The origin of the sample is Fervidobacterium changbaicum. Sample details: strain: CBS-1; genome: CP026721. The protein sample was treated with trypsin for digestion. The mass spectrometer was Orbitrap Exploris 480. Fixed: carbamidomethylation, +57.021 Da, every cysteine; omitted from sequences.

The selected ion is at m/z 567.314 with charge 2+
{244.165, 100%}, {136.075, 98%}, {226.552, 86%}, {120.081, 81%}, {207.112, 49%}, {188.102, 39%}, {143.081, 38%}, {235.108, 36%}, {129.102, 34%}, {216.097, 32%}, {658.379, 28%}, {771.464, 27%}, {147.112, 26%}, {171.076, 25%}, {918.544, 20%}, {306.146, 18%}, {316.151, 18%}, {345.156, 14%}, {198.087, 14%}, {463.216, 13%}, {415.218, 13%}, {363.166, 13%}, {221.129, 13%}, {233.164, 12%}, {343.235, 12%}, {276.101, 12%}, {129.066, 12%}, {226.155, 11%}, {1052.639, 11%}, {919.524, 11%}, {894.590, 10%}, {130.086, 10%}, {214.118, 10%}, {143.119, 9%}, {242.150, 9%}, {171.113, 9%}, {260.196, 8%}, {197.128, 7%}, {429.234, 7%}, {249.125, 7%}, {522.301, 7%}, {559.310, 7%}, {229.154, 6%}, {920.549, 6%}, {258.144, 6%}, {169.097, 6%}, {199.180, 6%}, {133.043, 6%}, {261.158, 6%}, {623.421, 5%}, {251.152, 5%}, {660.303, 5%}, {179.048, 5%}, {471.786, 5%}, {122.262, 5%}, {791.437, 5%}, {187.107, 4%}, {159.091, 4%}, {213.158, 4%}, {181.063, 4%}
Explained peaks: 120.081 (imm F), 129.102 (y1-H2O), 130.086 (y1-NH3), 147.112 (y1), 188.102 (a2), 198.087 (b2-H2O), 216.097 (b2), 226.155 (y2-H2O), 244.165 (y2), 316.151 (ISD internal), 343.235 (y3), 345.156 (b3-H2O), 363.166 (b3), 415.218 (SDIV internal), 429.234 (ISDI internal), 463.216 (FISD internal), 658.379 (y6), 660.303 (b6-H2O), 771.464 (y7), 918.544 (y8)
Matches:
1) NTFISDIVPK (prob. 99%)
Matched intensity: 47%
Bonds covered: 6 of 9
Species: Fervidobacterium changbaicum
Residues whose order the peaks leave open: N1-T2, S5-I7